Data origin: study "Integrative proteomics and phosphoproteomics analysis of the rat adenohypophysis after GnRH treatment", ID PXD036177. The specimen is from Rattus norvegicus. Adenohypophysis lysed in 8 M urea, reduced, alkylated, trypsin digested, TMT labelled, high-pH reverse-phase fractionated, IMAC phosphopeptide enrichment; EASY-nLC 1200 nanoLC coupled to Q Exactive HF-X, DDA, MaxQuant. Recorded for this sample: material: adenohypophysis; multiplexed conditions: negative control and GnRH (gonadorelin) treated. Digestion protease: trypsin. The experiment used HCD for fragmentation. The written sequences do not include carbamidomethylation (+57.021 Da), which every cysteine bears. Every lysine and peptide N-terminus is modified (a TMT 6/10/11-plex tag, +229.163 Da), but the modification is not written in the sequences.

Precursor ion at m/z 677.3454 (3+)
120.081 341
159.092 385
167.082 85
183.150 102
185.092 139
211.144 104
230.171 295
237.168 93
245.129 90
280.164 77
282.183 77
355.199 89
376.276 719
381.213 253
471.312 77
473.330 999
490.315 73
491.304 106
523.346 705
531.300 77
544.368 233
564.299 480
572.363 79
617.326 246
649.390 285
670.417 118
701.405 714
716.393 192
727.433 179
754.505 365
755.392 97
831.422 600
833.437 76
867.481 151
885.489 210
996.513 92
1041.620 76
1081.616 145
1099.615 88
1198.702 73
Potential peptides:
  SWNVDWGDNGFFK (99%)
Elemental formula: C90[13C]8H134N20[15N]2O25
Monoisotopic mass: 2029.0100 Da
Intensity explained: 40%
Cleavages seen: 7 of 12
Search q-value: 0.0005
From protein: Cathepsin B (Ctsb, P00787)
Residues: 299-311
Measured neutral mass: 2029.014 Da
Order not fixed by the main ion series: S1-N3, W6-N9
Explained peaks:
376.276  y1
523.346  y2
670.417  y3
727.433  y4
617.326  b3
716.393  b4
831.422  b5
120.081  immonium F
159.092  immonium W
230.171  whole tag